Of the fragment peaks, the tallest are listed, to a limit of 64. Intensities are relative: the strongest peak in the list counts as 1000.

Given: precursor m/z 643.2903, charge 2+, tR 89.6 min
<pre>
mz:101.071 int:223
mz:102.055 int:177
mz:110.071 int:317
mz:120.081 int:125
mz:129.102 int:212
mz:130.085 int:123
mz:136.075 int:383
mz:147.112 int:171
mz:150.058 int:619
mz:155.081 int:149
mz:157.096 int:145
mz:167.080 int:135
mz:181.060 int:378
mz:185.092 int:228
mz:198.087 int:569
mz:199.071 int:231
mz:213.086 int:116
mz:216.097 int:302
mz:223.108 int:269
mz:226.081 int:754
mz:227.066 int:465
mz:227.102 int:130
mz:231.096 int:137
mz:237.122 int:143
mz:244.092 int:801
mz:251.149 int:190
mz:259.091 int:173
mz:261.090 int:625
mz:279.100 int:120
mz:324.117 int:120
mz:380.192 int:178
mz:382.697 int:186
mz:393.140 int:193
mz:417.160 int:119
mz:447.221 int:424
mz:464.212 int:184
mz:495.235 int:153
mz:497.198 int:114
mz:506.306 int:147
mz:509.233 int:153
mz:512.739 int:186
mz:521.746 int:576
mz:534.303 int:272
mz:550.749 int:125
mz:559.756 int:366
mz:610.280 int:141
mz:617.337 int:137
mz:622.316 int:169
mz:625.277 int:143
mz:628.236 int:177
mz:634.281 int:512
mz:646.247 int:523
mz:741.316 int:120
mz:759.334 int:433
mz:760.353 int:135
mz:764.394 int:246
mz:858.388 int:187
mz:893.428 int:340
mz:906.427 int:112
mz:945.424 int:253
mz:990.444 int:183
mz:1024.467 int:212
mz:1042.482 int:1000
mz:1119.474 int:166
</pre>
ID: QDPSVLHTEEM - 99%
Theoretical neutral mass: 1284.5656 Da; Share of listed intensity explained: 68%; Backbone bonds with an ion: 6 of 10; Precursor neutral mass: 1284.566 Da; Stretches of unproven order: Q1-D2, S4-V5, H7-E9
Matched peaks: a1 at 101.07; immonium E at 102.06; immonium H at 110.07; y1 at 150.06; int. PS-CO at 157.10; int. PS-H2O at 167.08; int. PS at 185.09; int. DP at 213.09; a2 at 216.10; b2-H2O at 226.08; b2-NH3 at 227.07; int. TE at 231.10; b2 at 244.09; int. LH at 251.15; int. EE at 259.09; y2-H2O at 261.09; y2 at 279.10; b3-NH3 at 324.12; b7-H2O++ at 380.19; y8-H2O++ at 464.21; b9-H2O++ at 495.24; int. HTEE at 497.20; b5-H2O at 509.23; y9-H2O++ at 512.74; y9++ at 521.75; int. PSVLH at 534.30; b10-H2O++ at 559.76; b6-H2O at 622.32; y5-H2O at 628.24; p-H2O++ at 634.28; y5 at 646.25; y6-H2O at 741.32; y6 at 759.33; b7-NH3 at 760.35; y8 at 945.42; b9-NH3 at 990.44; y9-H2O at 1024.47; y9 at 1042.48

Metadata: Source species: Homo sapiens. Sample details: material: colorectal tissue, microdissected cells (FFPE); clinical group: normal mucosa. Fragmentation method: HCD.